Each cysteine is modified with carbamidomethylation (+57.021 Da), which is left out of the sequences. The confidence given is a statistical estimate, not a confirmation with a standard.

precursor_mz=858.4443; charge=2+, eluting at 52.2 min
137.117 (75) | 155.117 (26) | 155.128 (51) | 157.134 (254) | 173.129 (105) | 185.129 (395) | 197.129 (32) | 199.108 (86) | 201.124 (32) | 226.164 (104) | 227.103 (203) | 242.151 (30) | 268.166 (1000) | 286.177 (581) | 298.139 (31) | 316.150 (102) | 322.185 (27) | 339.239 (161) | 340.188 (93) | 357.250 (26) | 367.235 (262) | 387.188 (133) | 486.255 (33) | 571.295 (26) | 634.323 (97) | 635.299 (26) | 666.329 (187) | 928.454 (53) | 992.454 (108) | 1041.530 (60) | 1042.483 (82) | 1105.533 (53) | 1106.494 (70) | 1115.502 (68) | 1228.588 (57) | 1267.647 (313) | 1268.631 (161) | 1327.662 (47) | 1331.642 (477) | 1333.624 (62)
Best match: ALTVPELTQQM(ox)FDAK(+8)
Assignment confidence: confident
Error: +2.9 ppm; Matched intensity: 79%; Bonds covered: 8 of 14; Observed mass: 1714.874 Da; Order not shown by the fragments: A1-L2, P5-E6, T8-Q10, M11-D13
Peak labels:
137.12,y1-H2O+
155.13,y1+
157.13,a2+
173.13,internal-TV-CO
185.13,b2+
197.13,internal-VP
199.11,internal-PE-CO
201.12,internal-TV
226.16,y2+
227.10,internal-PE
268.17,b3-H2O+
286.18,b3+
340.19,internal-PEL
367.24,b4-H2O+
571.30,y5-CH4SO+
634.32,y11-CH4SO++
635.30,y5+
666.33,y11++
992.45,y8+
1105.53,y9+
1267.65,y11-CH4SO+
1331.64,y11+

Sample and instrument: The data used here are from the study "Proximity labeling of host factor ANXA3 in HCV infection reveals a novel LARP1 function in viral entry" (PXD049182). The sample: organism: Homo sapiens; hepatitis C virus; strain: Huh7.5; material: cell lysate streptavidin pull-down; extract: biotinylated proteins, streptavidin enrichment, in-gel trypsin digest. Proteins were subjected to digestion with trypsin. Setup: Q Exactive, HCD.